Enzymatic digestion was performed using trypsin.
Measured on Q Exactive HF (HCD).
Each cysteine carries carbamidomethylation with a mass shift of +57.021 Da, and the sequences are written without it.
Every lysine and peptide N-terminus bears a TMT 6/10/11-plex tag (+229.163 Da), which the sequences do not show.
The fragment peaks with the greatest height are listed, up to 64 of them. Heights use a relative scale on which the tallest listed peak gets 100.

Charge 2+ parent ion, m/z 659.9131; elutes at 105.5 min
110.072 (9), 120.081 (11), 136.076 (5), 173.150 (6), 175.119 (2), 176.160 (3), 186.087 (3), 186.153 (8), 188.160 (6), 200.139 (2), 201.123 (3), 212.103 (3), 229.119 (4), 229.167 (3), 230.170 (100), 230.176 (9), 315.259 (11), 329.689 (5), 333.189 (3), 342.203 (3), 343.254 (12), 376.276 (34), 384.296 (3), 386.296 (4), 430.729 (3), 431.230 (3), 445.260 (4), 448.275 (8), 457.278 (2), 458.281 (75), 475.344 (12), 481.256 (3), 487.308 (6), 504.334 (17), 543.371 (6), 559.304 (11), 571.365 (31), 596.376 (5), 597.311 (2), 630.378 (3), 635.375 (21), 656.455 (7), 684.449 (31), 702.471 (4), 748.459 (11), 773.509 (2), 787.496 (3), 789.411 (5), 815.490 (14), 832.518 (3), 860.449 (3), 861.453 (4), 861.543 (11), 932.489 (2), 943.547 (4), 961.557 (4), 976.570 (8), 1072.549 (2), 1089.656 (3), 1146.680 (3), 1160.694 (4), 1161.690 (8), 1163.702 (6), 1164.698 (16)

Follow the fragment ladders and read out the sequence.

The precursor sits at m/z 659.9131 with charge 2+, so the neutral mass is 1317.812 Da.

y ions: C-terminus first, starting mass water plus a proton (19.018):
y1 376.276: +357.258 = K(+229.16)
y2 504.334: +128.058 = Q
y3 635.375: +131.041 = M
y4 748.459: +113.084 = L/I
y5 861.543: +113.084 = L/I
y6 976.570: +115.027 = D
Gap from the last y ion to MH+: 342.25 = L/I with the terminal +229.16

b ions in order from the N-terminus, measured from a proton (1.007):
b1 343.254: +342.247 = L/I with the terminal +229.16
b2 458.281: +115.027 = D
b3 571.365: +113.084 = L/I
b4 684.449: +113.084 = L/I
b5 815.490: +131.041 = M
b6 943.547: +128.057 = Q
From the last b ion up to MH+ less water: 357.26 = K(+229.16)

Match = LDLLMQK, mass (calc.) = 1317.810 Da. The masses do not tell L from I, so that choice is not read from the ladders.

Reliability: high, 99%
Assigned peaks: 230.170 -> whole tag | 458.281 -> b2+ | 376.276 -> y1+ | 684.449 -> b4+ | 571.365 -> b3+ | 635.375 -> y3+ | 504.334 -> y2+ | 815.490 -> b5+ | 343.254 -> b1+ | 861.543 -> y5+ | 315.259 -> a1+ | 748.459 -> y4+ | 976.570 -> y6+ | 656.455 -> a4+ | 543.371 -> a3+ | 487.308 -> y2-NH3+ | 229.119 -> internal DL | 943.547 -> b6+ | 201.123 -> internal DL-CO | 342.203 -> internal DLL | 787.496 -> a5+
Looks chimeric with: SQNVMAAASIANIVK, charge 3, m/z 659.05; its peaks: 445.260 -> b2+ | 475.344 -> y2+ | 559.304 -> b3+ | 702.471 -> y4+ | 773.509 -> y5+ | 789.411 -> b5+ | 860.449 -> b6+